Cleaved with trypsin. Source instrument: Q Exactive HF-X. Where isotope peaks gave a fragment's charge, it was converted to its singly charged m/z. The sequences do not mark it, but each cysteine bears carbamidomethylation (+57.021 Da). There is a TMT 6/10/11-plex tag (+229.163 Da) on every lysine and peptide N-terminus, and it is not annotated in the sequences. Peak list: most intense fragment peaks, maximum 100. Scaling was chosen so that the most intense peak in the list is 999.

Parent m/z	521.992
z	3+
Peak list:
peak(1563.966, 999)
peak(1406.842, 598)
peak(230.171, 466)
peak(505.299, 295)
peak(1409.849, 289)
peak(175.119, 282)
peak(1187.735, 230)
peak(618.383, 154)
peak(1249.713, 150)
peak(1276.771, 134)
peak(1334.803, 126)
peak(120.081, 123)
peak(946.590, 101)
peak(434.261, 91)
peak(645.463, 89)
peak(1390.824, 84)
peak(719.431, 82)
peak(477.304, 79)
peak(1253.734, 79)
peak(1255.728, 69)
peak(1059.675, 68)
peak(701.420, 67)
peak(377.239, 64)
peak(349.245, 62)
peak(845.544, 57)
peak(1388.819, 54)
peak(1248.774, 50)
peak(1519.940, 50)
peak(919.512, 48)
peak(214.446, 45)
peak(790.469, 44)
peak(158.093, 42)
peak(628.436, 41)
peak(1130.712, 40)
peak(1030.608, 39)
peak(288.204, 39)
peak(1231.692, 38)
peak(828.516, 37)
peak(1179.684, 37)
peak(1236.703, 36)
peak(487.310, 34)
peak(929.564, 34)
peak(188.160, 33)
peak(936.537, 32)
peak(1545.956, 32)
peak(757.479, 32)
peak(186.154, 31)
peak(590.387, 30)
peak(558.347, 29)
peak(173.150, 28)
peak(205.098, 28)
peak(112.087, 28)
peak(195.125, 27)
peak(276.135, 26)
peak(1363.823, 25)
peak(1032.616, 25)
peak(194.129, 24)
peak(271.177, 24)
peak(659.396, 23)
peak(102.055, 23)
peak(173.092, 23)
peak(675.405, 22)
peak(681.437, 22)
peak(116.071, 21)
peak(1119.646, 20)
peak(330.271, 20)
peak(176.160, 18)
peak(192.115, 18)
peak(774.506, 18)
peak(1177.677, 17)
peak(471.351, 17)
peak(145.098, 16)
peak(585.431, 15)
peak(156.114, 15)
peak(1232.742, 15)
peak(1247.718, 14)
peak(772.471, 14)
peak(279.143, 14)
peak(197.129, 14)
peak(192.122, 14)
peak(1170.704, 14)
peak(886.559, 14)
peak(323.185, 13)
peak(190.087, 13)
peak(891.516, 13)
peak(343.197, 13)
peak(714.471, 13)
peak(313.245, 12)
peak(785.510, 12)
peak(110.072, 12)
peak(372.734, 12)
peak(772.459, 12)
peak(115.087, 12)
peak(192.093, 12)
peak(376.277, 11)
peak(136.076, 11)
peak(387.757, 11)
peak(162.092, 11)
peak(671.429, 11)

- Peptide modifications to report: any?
  No modification to report.

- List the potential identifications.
  FGALTAEKLR
P(correct): 99%

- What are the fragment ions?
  {"imm. E": 102.055, "imm. R-NH3": 112.087, "imm. F": 120.081, "y1-NH3": 158.093, "y1": 175.119, "cleaved tag": 230.171, "y2-NH3": 271.177, "y2": 288.204, "GALT internal": 343.197, "a1": 349.245, "b1": 377.239, "y4 2+": 387.757, "b2": 434.261, "a3": 477.304, "b3": 505.299, "AEK internal": 558.347, "a4": 590.387, "b4": 618.383, "y3-NH3": 628.436, "y3": 645.463, "TAEK internal": 659.396, "AEKL internal": 671.429, "b5-H2O": 701.420, "b5": 719.431, "y4-NH3": 757.479, "b6-H2O": 772.459, "y4": 774.506, "b6": 790.469, "y5-NH3": 828.516, "y5": 845.544, "a7": 891.516, "b7": 919.512, "y6-NH3": 929.564, "y6": 946.590, "y7": 1059.675, "y8": 1130.712, "y9-NH3": 1170.704, "y9": 1187.735, "a8": 1248.774, "b8": 1276.771, "prec": 1563.966}

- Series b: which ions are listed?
  b1, b2, b3, b4, b5, b6, b7 and b8.

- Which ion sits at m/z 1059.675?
  What appears at m/z 1059.675 is y7, namely the last 7 residues (LTAEKLR), charge 1+.

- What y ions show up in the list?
  y1, y2, y3, y4, y5, y6, y7, y8 and y9.